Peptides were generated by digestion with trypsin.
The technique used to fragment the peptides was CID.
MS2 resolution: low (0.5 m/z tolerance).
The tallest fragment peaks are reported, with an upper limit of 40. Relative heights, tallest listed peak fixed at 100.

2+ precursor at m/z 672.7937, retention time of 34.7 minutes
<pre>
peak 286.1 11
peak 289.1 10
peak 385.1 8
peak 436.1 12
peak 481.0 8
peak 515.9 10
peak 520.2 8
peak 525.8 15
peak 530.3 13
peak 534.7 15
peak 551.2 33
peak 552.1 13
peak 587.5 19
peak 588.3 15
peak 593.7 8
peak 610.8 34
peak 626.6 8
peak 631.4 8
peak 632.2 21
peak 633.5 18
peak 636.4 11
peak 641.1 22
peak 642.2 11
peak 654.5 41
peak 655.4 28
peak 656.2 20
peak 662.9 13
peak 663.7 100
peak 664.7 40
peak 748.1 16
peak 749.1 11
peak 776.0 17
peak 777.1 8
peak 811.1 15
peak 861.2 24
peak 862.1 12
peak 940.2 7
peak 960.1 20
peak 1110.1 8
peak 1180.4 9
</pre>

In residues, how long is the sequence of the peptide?
Peptide length = 11 residues.

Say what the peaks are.
663.7 is parent-H2O^2 | 551.2 is y5 | 534.7 is y9^2 | 811.1 is y7 | 552.1 is y5 M+1 | 436.1 is y4 | 289.1 is y3 | 515.9 is b4-H2O | 1180.4 is b10-H2O | 940.2 is y8

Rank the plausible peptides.
EM(+15.99)QEM(+15.99)IDFAAK
Reliability: 99%
Alternative assignments: none close

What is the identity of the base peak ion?
m/z 663.7 is assigned as parent-H2O^2, that is, the whole peptide after loss of water.